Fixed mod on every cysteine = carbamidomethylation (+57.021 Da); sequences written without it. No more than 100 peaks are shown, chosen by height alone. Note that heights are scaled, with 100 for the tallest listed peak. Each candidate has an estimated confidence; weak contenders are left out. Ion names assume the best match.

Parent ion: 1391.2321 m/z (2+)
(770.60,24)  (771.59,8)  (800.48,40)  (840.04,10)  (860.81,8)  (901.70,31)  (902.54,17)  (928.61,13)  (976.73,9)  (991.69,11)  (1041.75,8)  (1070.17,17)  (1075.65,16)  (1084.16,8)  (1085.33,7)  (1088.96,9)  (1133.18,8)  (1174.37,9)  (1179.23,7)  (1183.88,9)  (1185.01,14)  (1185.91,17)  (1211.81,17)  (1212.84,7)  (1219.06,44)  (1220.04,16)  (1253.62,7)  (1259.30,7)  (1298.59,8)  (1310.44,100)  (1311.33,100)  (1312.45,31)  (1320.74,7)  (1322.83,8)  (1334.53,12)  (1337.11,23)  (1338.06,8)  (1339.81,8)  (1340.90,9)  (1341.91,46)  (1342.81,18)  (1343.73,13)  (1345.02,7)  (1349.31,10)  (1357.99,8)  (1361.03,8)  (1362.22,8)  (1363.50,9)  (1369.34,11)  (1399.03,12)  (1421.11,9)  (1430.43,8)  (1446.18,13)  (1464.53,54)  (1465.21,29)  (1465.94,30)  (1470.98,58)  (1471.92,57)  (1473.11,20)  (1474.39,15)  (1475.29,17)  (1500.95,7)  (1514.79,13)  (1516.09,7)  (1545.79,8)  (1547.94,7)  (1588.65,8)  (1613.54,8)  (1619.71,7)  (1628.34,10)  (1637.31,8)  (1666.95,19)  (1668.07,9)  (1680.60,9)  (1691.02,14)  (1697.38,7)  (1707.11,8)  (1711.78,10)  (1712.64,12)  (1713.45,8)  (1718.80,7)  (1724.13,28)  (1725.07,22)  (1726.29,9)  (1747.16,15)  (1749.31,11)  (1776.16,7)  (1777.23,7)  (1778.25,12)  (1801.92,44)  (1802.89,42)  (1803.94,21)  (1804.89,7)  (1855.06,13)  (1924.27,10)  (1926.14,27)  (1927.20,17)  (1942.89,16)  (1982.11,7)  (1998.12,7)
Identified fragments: 800.48 y7, 928.61 y8, 1041.75 y9, 1211.81 y11, 1339.81 y12, 1470.98 y13, 1666.95 y15, 1724.13 y16, 1855.06 y17, 1926.14 y18, 1084.16 y21 2+, 1982.11 b20, 1322.83 y12-NH3, 1707.11 y16-NH3, 1471.92 y13 M+1, 1668.07 y15 M+1, 1725.07 y16 M+1, 1927.20 y18 M+1
Rank 1: AVQQSTGAIAMGPVMQGLLKPVNDLSR
Probability correct: 90%
Modified residues: none; Molecular formula: C119H205N35O37S2; Cleavages seen: 11 of 26; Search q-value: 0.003; From protein: Phosphate acetyltransferase (CHLRE_17g699000v5, A0A2K3CNT9); Protein's organism: Chlamydomonas reinhardtii; Measured neutral mass: 2780.450 Da; Order not fixed by the main ion series: A1-T6, G7-I9, P13-V14, G17-L18, P21-R27

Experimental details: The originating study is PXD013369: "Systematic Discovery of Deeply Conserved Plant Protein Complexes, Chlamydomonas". Source organism: Chlamydomonas reinhardtii. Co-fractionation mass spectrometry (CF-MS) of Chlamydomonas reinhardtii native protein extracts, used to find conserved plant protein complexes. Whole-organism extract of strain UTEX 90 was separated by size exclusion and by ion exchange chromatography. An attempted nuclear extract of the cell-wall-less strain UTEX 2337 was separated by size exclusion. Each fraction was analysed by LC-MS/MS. Experimental condition: run type: fraction series; strain: UTEX 2337 (cell wall-less); material: whole cells; extract: nuclear extract (CelLytic PN kit); method: size exclusion fractionation (BioSep-SEC-s4000), Orbitrap Fusion; fraction: 34. The digesting enzyme was trypsin. The fragment scans are low resolution (about ±0.5 m/z).